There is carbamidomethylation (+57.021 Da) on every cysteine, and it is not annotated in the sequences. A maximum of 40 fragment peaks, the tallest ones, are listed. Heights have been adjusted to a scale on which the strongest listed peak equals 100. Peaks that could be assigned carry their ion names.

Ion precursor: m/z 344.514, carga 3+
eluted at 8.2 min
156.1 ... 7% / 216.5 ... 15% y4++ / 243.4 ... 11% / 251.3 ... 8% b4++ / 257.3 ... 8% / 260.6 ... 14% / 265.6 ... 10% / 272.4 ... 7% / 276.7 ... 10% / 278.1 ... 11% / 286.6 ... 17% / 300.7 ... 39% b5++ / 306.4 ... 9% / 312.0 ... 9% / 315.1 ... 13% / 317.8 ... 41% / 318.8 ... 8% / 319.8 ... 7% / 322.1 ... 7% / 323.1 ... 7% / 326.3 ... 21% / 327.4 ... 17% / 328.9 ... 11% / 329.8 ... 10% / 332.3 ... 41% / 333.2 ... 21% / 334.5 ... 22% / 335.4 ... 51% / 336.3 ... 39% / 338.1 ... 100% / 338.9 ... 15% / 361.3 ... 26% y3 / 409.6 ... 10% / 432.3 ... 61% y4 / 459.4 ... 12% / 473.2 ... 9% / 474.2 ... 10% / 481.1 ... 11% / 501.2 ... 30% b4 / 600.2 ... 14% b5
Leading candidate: KEDQVAVDK
Probability correct: 55%

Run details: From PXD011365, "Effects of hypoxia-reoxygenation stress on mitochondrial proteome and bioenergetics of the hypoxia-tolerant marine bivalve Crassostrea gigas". The sample was sourced from Magallana gigas. The sample: material: gill mitochondria; extract: phosphoprotein-enriched mitochondrial proteins. Digest: trypsin. Acquired with CID fragmentation. MS2 resolution: low (0.5 m/z tolerance).